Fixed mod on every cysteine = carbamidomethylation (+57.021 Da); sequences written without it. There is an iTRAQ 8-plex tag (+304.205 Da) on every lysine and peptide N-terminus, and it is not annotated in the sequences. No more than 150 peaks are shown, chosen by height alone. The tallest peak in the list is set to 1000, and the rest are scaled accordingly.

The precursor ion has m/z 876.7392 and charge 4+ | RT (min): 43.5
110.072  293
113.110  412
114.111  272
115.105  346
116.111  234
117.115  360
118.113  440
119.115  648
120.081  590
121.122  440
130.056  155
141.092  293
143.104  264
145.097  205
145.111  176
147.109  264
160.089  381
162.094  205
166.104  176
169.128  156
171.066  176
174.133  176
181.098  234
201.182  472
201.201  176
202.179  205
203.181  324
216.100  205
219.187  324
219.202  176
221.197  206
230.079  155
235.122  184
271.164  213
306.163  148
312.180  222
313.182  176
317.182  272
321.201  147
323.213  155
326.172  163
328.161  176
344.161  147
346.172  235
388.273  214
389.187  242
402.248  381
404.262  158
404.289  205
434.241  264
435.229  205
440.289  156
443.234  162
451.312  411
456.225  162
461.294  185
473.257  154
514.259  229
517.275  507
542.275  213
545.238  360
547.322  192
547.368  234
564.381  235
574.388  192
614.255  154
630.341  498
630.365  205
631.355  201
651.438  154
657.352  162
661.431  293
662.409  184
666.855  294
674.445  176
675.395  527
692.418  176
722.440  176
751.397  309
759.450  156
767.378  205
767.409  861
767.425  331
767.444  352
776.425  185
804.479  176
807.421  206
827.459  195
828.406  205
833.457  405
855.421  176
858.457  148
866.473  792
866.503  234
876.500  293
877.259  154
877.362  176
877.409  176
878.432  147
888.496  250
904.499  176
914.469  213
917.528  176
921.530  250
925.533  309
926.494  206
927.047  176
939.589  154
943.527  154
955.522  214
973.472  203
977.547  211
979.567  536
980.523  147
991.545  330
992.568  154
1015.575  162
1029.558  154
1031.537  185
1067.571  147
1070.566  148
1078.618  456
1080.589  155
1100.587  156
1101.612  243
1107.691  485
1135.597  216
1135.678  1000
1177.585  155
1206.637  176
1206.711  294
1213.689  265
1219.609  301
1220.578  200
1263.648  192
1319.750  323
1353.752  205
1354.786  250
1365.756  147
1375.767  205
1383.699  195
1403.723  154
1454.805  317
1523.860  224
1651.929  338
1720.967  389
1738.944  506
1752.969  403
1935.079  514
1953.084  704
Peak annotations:
- 110.072: immonium H
- 113.110: tag reporter
- 114.111: tag reporter
- 115.105: tag reporter
- 116.111: tag reporter
- 117.115: tag reporter
- 118.113: tag reporter
- 119.115: tag reporter
- 121.122: tag reporter
- 346.172: int(PTF)
- 402.248: y3
- 517.275: y4
- 630.365: y5
- 674.445: int(LQK)
- 675.395: b3
- 767.409: y6
- 767.425: y14-H2O++
- 776.425: y14++
- 866.473: y7
- 917.528: b11-H2O++
- 979.567: y8
- 1067.571: b14-NH3++
- 1078.618: y9
- 1107.691: b4
- 1135.678: y10
- 1206.711: y11
- 1319.750: b19++
- 1353.752: y12
- 1454.805: y13
- 1523.860: b8
- 1651.929: b9
- 1720.967: b10-H2O
- 1738.944: b10
- 1935.079: b12-H2O
- 1953.084: b12
Rank 1: ELQKPDGFQSLTPTFAGVLVHIDNLR (prob. 99%)
Chemical formula: C145[13C]14H255N41[15N]2O45; Monoisotopic mass: 3502.9398 Da; Precursor error: -3.4 ppm; Matched intensity: 36%; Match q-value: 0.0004; Residues the ladder does not order: E1-Q3, P5-F8, L11-T12, N24-R26

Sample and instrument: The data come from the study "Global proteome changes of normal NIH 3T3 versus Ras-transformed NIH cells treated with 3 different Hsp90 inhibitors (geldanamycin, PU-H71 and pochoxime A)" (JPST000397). Taxon: Mus musculus. The sample: material: cultured fibroblast cells; time: 24 h treatment; medium: DMEM with 10% fetal bovine serum; mixed in run: normal NIH-3T3 and Ras-transformed NIH-3T3 cells treated with vehicle (DMSO), geldanamycin, PU-H71 or pochoxime A. Proteolytic enzyme: trypsin. Analysis was carried out on TripleTOF 5600.